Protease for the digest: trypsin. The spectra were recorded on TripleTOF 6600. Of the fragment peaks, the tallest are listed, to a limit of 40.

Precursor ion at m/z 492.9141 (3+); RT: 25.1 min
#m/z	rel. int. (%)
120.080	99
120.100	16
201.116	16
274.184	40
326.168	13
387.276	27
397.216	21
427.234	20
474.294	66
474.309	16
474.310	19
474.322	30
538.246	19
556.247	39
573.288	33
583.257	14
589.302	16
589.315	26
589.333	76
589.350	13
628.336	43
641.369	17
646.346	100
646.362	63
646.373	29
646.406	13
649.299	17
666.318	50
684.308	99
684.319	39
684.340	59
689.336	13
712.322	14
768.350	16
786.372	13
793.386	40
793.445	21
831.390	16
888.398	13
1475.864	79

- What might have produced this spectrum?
  TPVEEQFGDSLVR (confidence 99%)

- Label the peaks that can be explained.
  274.184: y2 +VR | 387.276: y3 +L | 474.309: y4 +S | 589.333: y5 +D | 646.346: y6 +G | 397.216: y7(2+) +F | 684.319: b6 | 831.390: b7 +F | 888.398: b8 +G | 628.336: y6-18 | 538.246: b5-18 | 666.318: b6-18 | 120.080: imm(F)

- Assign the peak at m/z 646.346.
  The ion observed at m/z 646.346 is y6. It represents the last 6 residues (GDSLVR), charge 1+.

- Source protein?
  BAR domain-containing protein (T265_09265, A0A075A5N2), residues 40 to 52.

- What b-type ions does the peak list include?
  b6, b7 and b8.

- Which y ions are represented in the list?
  y2, y3, y4, y5, y6 and y7.